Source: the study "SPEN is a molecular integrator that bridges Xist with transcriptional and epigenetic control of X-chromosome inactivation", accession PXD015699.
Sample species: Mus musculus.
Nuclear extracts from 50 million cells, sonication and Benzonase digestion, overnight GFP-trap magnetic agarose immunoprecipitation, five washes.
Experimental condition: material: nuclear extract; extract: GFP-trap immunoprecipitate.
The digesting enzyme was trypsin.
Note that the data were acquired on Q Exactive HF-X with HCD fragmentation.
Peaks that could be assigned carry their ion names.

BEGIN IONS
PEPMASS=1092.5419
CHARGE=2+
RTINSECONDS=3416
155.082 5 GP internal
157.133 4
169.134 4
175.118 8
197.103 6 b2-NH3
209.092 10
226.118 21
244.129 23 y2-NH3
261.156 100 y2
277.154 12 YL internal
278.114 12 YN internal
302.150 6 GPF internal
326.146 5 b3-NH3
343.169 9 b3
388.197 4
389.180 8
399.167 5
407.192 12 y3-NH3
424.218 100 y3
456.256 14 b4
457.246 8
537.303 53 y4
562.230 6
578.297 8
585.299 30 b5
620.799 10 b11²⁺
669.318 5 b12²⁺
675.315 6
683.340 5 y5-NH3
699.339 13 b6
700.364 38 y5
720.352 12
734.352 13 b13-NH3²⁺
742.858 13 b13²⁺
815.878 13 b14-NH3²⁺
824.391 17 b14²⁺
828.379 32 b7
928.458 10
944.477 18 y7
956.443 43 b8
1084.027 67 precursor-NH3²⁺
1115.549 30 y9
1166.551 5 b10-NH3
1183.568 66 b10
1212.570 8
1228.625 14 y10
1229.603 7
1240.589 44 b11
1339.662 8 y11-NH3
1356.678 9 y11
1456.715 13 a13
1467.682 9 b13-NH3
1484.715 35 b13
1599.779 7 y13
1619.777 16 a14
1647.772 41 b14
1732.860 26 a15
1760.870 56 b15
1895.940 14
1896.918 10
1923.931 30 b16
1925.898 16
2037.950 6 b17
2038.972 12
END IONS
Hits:
  GREIENEQINGPFYLYNK, high
Modified residues: none; Elemental formula: C98H146N26O31; Precursor mass error: +2.1 ppm; Intensity explained: 86%; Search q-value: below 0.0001; Order not fixed by the main ion series: G1-E3